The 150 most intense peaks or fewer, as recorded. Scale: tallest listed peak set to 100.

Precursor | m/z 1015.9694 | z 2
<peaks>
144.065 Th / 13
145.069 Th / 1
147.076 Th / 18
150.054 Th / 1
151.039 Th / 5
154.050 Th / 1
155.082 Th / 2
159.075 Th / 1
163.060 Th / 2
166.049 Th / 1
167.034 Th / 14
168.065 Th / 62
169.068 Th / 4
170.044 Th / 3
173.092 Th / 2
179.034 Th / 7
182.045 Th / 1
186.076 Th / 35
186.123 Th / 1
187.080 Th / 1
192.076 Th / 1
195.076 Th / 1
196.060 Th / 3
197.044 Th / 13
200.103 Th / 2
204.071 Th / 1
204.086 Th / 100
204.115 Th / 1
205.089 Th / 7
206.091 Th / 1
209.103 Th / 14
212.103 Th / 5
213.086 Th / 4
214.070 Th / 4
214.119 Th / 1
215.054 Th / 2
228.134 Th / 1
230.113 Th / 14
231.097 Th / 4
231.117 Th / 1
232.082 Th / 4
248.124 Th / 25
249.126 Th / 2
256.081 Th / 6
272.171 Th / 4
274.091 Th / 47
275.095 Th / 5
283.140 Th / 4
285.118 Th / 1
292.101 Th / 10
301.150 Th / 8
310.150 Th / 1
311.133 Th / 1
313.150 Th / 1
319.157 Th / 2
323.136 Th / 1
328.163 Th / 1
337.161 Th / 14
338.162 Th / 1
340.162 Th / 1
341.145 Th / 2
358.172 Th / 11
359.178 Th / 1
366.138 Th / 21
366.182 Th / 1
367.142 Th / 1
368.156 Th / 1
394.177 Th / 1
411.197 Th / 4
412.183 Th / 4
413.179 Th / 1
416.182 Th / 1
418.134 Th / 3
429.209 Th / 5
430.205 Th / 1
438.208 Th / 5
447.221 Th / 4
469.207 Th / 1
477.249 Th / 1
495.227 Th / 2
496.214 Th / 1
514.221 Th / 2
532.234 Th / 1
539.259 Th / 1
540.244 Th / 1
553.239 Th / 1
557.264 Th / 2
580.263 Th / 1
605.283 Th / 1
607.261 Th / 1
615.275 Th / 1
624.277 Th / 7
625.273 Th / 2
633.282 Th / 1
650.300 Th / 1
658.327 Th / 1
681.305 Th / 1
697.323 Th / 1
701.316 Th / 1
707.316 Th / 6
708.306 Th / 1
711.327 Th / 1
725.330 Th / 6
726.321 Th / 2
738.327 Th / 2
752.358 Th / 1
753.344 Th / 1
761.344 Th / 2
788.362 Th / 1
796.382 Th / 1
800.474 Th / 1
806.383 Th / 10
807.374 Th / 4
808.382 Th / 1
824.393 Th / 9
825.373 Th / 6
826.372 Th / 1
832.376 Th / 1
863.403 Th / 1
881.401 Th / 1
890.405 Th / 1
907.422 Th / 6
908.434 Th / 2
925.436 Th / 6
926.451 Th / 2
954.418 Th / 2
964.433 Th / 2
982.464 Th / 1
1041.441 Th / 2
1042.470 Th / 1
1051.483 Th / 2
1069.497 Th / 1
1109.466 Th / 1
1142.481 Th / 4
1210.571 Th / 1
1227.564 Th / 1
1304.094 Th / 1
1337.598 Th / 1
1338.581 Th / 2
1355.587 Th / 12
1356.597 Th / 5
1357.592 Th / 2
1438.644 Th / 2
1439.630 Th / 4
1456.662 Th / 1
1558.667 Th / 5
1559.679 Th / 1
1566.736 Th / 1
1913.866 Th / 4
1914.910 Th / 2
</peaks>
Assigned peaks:
147.08	y1
200.10	internal AGA
209.10	b2
230.11	y2-H2O
231.10	y2-NH3
231.12	y2-H2O M+1
248.12	y2
249.13	y2 M+1
301.15	y3-H2O
319.16	y3
328.16	internal QAGA
337.16	b3
338.16	b3 M+1
358.17	y4-H2O
359.18	y4-H2O M+1
429.21	y5-H2O
438.21	b4
447.22	y5
495.23	b5
557.26	y6-H2O
605.28	b13-H2O(2+)
624.28	b6
658.33	y7-H2O
697.32	a7
707.32	b7-H2O
708.31	b7-NH3
725.33	b7
806.38	b8-H2O
807.37	b8-NH3
808.38	b8-NH3 M+1
824.39	b8
907.42	b9-H2O
925.44	b9
964.43	b10-H2O
982.46	b10
1051.48	b11-H2O
1069.50	b11
1109.47	b12-NH3
1227.56	b13
1337.60	b14-H2O
1338.58	b14-NH3
1438.64	b15-H2O
1439.63	b15-NH3
1456.66	b15
1566.74	b16-H2O
Interpretation: AHQTGETVTGSGTQTQAGATQ (confident, 99%)
Mods: none
Elemental formula: C80H131N27O35
Calculated monoisotopic mass: 2029.9301 Da
Bonds covered: 16 of 20
From protein: Cornulin (CRNN, Q9UBG3)
Taxon: Homo sapiens
Cleavage: one end was not made by the enzyme
Order not fixed by the main ion series: A1-H2, G12-T13, Q14-T15, A17-G18

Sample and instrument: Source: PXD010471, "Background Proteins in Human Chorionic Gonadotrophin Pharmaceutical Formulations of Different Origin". The sample was prepared from Homo sapiens. Digestion enzyme: trypsin. The fragmentation method was HCD, and the measurements were made on Q Exactive.